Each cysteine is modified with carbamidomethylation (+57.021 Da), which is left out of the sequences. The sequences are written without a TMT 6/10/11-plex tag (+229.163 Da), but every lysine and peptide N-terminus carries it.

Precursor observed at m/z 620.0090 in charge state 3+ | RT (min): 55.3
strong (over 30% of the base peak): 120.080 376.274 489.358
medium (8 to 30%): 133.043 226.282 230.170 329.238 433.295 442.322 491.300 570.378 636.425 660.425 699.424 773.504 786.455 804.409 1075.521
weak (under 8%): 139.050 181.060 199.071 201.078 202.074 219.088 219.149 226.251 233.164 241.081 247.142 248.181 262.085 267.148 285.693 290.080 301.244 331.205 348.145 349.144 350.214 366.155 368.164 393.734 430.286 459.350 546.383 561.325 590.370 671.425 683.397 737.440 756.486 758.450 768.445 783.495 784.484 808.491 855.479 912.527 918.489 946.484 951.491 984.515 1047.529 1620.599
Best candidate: VLQESCEFFLK
Match probability: 0.99
Lower-ranked matches: nothing close
Formula: C80[13C]8H138N16[15N]2O23S | Order not shown by the fragments: none
Fragment ions: 120.08 = imm. F; 376.27 = y1; 489.36 = y2; 636.43 = y3; 230.17 = intact tag; 570.38 = b3; 442.32 = b2; 699.42 = b4; 786.46 = b5; 1075.52 = b7; 133.04 = imm. C(cam); 329.24 = b1; 783.50 = y4; 946.48 = b6; 768.45 = b5-H2O; 290.08 = int. CE; 671.43 = a4; 1047.53 = a7; 918.49 = a6; 912.53 = y5; 262.09 = int. CE-CO; 301.24 = a1

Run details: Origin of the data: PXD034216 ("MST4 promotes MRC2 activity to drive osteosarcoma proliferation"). Taxonomy: Homo sapiens. Recorded for this sample: strain: SaOS-2; material: osteosarcoma cells; tmt mix: MST4 overexpression and empty vector control, three replicates each. Proteolytic enzyme: trypsin. Which instrument and fragmentation? Orbitrap Fusion and HCD.